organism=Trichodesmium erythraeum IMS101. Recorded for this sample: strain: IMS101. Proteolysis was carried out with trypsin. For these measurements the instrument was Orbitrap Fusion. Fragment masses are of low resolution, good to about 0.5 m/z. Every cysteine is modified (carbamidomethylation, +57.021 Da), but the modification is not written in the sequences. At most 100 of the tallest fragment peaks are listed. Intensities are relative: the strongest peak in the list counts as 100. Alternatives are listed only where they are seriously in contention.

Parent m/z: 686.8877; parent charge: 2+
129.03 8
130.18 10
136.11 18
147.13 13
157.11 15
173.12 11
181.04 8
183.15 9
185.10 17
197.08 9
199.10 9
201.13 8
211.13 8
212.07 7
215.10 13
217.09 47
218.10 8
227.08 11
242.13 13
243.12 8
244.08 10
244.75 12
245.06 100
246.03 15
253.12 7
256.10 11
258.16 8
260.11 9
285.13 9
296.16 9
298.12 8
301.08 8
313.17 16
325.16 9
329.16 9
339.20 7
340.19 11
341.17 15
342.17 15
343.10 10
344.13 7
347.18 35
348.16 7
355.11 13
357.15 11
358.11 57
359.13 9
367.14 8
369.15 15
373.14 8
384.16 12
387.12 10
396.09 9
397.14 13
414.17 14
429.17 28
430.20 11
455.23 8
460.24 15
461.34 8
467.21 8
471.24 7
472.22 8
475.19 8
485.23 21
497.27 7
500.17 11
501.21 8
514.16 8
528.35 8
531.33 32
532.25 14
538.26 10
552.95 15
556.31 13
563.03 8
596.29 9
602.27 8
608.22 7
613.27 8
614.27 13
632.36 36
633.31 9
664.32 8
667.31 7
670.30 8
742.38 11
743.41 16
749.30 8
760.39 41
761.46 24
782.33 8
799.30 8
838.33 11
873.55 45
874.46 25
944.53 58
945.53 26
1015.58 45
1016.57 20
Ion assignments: {"y1 +K": 147.13, "y2 +L": 260.11, "y3 +S": 347.18, "y4 +L": 460.24, "y5 +A": 531.33, "y6 +T": 632.36, "y7 +Q": 760.39, "y8 +L": 873.55, "y9 +A": 944.53, "y10 +A": 1015.58, "b2 +DE": 245.06, "b3 +L": 358.11, "b4 +A": 429.17, "b5 +A": 500.17, "b6 +L": 613.27, "y1-H2O": 129.03, "y2-H2O": 242.13, "y3-H2O": 329.16, "y7-H2O": 742.38, "y7-NH3": 743.41, "b2-H2O": 227.08, "b3-H2O": 340.19, "a2": 217.09, "a5": 472.22, "b3 iso1": 359.13, "b4 iso1": 430.20, "y5 iso1": 532.25, "y6 iso1": 633.31, "y7 iso1": 761.46, "y8 iso1": 874.46, "y9 iso1": 945.53, "y10 iso1": 1016.57}
Proposed sequence: DELAALQTALSLK, probability 99%
Modified residues: none
Precursor mass error: -0.1 ppm
Share of listed intensity explained: 54%
Backbone bonds with an ion: 11 of 12
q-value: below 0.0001
Measured neutral mass: 1371.761 Da
Order not shown by the fragments: D1-E2